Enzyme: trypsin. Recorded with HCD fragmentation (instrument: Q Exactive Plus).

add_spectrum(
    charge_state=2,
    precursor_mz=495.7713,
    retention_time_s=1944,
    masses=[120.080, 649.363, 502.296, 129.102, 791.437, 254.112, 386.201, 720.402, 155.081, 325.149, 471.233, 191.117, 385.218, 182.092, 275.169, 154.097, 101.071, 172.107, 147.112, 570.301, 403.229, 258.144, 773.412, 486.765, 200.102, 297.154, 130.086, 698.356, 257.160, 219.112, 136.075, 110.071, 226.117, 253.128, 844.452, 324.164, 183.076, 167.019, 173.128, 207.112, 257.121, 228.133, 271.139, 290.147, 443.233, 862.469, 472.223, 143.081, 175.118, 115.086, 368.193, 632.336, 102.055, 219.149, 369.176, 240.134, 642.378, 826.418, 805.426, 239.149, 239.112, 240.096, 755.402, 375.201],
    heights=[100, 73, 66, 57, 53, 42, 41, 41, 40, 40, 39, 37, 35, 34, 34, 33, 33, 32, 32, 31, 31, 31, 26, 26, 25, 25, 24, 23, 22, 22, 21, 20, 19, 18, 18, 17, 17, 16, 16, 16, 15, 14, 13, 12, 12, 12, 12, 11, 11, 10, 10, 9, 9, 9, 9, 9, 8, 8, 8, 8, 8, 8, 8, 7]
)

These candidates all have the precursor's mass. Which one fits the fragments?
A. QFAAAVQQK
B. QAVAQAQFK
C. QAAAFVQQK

Option C: QAAAFVQQK. In terms of matched b and y ions, the counts are 5 for A, 4 for B and 10 for C.

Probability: 0.99
Peaks accounted for: 147.11 (y1 +K), 275.17 (y2 +Q), 403.23 (y3 +Q), 502.30 (y4 +V), 649.36 (y5 +F), 720.40 (y6 +A), 791.44 (y7 +A), 862.47 (y8 +A), 200.10 (b2 +QA), 271.14 (b3 +A), 129.10 (y1-H2O), 130.09 (y1-NH3), 257.16 (y2-H2O), 258.14 (y2-NH3), 385.22 (y3-H2O), 386.20 (y3-NH3), 632.34 (y5-NH3), 182.09 (b2-H2O), 183.08 (b2-NH3), 253.13 (b3-H2O), 254.11 (b3-NH3), 324.16 (b4-H2O), 325.15 (b4-NH3), 471.23 (b5-H2O), 570.30 (b6-H2O), 698.36 (b7-H2O), 826.42 (b8-H2O), 101.07 (a1), 172.11 (a2), 486.77 (parent-H2O^2), 115.09 (int(AA-CO)), 143.08 (int(AA)), 191.12 (int(AF-CO)), 219.11 (int(AF)), 228.13 (int(VQ)), 257.12 (int(QQ)), 290.15 (int(AAF)), 375.20 (int(FVQ)), 120.08 (immonium F)